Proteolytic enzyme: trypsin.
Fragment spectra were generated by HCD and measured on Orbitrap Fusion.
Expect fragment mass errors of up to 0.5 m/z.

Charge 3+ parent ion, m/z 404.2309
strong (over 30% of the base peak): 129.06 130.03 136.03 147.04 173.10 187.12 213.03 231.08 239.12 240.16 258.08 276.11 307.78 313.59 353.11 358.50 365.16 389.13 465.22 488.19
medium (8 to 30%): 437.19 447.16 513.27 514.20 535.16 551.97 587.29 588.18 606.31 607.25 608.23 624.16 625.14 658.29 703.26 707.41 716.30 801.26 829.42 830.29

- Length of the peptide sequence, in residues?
  It contains 12 residues.

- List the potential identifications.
  AGHSVTAVVLEK
Assignment confidence: 99%
Could also be: none found

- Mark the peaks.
  129.06 is b2 or y1-H2O, 147.04 is y1, 276.11 is y2, 353.11 is b4, 389.13 is y3, 488.19 is y4, 535.16 is b6-H2O, 587.29 is y5, 624.16 is b7, 625.14 is b7 isotope, 658.29 is y6

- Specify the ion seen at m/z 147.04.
  The signal at m/z 147.04 is annotated y1: the last residue (K), charge 1+.

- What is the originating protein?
  EEF1A lysine methyltransferase 2 (eef1akmt2.S, A0A1L8FEB3), residues 205 to 216.

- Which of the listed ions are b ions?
  b4 and b7.

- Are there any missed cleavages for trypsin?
  No.